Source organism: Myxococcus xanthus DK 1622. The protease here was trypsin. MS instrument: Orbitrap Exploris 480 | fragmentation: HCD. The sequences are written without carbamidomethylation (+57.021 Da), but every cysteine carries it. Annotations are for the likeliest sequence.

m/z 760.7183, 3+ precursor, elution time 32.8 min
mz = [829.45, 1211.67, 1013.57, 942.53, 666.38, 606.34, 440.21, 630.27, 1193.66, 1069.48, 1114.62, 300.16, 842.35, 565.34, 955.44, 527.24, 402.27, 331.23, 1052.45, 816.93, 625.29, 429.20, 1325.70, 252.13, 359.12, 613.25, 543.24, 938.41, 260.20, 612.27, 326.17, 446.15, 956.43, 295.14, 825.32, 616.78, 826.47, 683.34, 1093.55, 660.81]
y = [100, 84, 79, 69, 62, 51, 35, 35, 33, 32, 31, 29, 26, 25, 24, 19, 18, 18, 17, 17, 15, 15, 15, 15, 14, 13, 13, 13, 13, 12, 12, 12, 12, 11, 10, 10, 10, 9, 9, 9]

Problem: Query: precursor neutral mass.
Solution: Computed: 2279.133 Da. Method: (m/z − 1.00728) × 3.

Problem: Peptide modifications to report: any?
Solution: No, none.

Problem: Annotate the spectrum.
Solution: {"y2": 260.20, "b3": 300.16, "int PDI": 326.17, "y3": 331.23, "int DEN": 359.12, "y4": 402.27, "b4": 429.20, "int PDIN": 440.21, "b5": 543.24, "y5": 565.34, "y11(2+)": 606.34, "b6-H2O": 612.27, "b6-NH3": 613.25, "b6": 630.27, "y6": 666.38, "y15-H2O(2+)": 816.93, "b8-NH3": 825.32, "y7": 829.45, "b8": 842.35, "b9-NH3": 938.41, "y8": 942.53, "b9": 955.44, "y9": 1013.57, "b10-NH3": 1052.45, "b10": 1069.48, "y10": 1114.62, "y11-H2O": 1193.66, "y11": 1211.67, "y12": 1325.70}

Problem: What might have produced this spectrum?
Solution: ALDENSPDINPTALYTYAAIK
Probability: 0.99